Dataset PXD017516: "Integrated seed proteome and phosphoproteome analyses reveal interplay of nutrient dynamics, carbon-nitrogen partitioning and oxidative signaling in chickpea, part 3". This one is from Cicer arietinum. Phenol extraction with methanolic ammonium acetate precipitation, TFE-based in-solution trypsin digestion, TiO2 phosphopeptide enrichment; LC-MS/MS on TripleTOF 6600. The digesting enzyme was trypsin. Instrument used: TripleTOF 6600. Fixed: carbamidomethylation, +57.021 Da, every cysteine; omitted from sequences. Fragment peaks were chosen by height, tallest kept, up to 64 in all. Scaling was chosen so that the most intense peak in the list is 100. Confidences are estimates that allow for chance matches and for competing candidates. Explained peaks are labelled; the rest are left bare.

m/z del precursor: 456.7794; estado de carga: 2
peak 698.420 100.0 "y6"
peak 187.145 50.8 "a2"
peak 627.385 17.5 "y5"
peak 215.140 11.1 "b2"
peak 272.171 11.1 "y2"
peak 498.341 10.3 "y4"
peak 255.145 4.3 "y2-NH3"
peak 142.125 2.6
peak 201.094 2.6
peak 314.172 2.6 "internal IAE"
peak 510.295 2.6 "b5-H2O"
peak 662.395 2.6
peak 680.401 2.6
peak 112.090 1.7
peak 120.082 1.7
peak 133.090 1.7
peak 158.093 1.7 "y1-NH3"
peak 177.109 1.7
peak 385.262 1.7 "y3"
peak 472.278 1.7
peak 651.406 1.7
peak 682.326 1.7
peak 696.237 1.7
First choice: TIAELIPR
Match probability: 99%
Other possibilities: -
Mods: none | Chemical formula: C41H73N11O12 | Precursor error: +0.3 ppm | Cleavages seen: 5 of 7 | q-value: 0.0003 | Taxon: Cicer arietinum | Stretches of unproven order: T1-I2, P7-R8